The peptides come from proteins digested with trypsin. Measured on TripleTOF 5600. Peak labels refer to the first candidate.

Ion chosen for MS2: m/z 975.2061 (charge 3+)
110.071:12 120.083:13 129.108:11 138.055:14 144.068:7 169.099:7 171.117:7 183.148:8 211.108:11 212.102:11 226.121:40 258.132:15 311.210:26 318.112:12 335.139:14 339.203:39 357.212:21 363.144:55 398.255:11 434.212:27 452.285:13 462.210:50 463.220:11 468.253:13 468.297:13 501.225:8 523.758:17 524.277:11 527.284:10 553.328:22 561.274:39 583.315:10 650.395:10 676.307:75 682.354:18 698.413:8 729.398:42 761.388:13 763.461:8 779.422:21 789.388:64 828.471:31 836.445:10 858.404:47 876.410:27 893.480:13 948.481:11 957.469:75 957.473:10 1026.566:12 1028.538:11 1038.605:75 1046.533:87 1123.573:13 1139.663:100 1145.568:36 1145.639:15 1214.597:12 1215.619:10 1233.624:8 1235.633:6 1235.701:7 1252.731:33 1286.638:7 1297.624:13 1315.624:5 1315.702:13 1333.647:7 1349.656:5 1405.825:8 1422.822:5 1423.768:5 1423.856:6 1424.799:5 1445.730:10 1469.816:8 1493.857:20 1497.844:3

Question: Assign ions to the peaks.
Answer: {"110.071": "H immonium", "120.083": "F immonium", "169.099": "PA internal", "339.203": "PAGL internal", "357.212": "SVAV internal", "363.144": "b(3)", "434.212": "a(4)", "452.285": "PAGLI internal", "462.210": "b(4)", "468.297": "y(4)", "523.758": "b(10)++", "561.274": "b(5)", "676.307": "b(6)", "729.398": "y(6)", "761.388": "a(7)", "789.388": "b(7)", "828.471": "y(7)", "836.445": "b(17)++", "858.404": "b(8)-H2O", "876.410": "b(8)", "957.473": "b(9)-H2O", "1038.605": "y(9)", "1046.533": "b(10)", "1139.663": "y(10)", "1214.597": "b(12)-H2O", "1215.619": "b(12)-NH3", "1235.701": "y(11)-NH3", "1252.731": "y(11)", "1405.825": "y(13)-NH3", "1422.822": "y(13)", "1493.857": "y(14)"}

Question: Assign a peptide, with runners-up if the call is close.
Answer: (pyro)-QNHVVDISVAVSTPAGLITPIVFNAHIK
Estimated confidence: near certain

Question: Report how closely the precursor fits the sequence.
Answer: We calculate m/z 975.2062, so the error is -0.1 ppm.